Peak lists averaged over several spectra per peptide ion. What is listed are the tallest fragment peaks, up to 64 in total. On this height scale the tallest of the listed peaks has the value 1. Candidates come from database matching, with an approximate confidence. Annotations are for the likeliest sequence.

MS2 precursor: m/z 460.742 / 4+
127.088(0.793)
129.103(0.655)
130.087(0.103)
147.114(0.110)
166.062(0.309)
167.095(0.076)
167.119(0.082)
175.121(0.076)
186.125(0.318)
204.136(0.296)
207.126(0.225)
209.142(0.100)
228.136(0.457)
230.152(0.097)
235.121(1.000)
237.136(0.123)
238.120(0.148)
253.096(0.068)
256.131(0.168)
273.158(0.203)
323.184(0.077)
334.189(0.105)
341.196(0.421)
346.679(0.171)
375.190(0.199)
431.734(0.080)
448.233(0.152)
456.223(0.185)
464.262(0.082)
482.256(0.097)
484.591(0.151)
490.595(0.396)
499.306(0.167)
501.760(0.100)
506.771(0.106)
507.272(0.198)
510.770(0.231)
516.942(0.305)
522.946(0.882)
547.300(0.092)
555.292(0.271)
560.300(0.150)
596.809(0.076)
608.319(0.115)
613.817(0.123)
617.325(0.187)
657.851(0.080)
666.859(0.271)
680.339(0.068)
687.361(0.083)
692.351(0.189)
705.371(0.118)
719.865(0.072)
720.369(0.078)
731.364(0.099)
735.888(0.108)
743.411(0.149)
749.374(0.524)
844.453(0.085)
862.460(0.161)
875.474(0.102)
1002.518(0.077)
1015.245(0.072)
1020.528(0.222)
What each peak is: 129.10 is y1-H2O+, 130.09 is y1-NH3+, 147.11 is y1+, 186.13 is y2-H2O+, 204.14 is y2+, 207.13 is PH-CO internal, 209.14 is HV-CO internal, 235.12 is PH internal, 237.14 is HV internal, 253.10 is DH internal, 256.13 is b2-H2O+, 323.18 is y3-H2O+, 334.19 is PHV internal, 341.20 is y3+, 346.68 is y6++, 375.19 is y7++, 431.73 is y8++, 448.23 is PHVN internal, 456.22 is y4+, 482.26 is y9++, 490.60 is y14+++, 501.76 is y10-H2O++, 510.77 is y10++, 522.95 is y15+++, 547.30 is PHVNV internal, 555.29 is y5+, 560.30 is y11++, 608.32 is y12-H2O++, 617.33 is y12++, 657.85 is y13-H2O++, 666.86 is y13++, 692.35 is y6+, 731.36 is y7-H2O+, 749.37 is y7+, 844.45 is y8-H2O+, 862.46 is y8+, 1002.52 is y10-H2O+, 1020.53 is y10+
Peptide call: TK(co2)PHVNVGTIGHVDHGK
Est. probability: 99%
PTMs: carboxylation on K2
Monoisotopic mass: 1838.9387 Da
Share of listed intensity explained: 67%

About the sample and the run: Sample source (organism): Escherichia coli. Note that fragmentation was by HCD.